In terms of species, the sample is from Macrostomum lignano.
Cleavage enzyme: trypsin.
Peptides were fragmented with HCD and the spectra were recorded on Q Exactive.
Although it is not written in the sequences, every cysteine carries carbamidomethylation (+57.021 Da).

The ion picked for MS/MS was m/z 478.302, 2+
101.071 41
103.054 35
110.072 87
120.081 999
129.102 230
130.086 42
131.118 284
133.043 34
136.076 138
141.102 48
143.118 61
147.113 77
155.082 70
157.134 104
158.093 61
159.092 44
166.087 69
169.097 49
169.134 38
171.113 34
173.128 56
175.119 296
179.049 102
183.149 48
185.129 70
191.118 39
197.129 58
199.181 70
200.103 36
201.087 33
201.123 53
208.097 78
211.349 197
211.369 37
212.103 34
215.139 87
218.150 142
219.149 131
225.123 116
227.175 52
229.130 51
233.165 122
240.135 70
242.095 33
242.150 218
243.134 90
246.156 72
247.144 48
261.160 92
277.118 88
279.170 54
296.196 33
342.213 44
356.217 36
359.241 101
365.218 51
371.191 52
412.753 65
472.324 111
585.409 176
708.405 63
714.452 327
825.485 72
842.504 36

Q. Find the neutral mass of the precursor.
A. 954.589 Da, obtained as 2 × (m/z − 1.00728).

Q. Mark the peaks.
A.
101.071 → imm(Q)
158.093 → y1-NH3
175.119 → y1
225.123 → b2-NH3
229.130 → y2-NH3
242.150 → b2
246.156 → y2
342.213 → y3-NH3
356.217 → ELL internal
359.241 → y3
371.191 → b3
412.753 → y7-H2O++
472.324 → y4
585.409 → y5
714.452 → y6
825.485 → y7-NH3
842.504 → y7

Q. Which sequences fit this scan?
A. LQELLLAR, probability 0.90; else LQELIIAR, probability 0.05
The sequence fits with Ile and with Leu.

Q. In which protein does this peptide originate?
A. Uncharacterized protein (BOX15_Mlig030482g1, A0A267H479), residues 249 to 256; it is shared, with other genes numbering 4.

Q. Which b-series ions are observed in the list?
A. b2 and b3.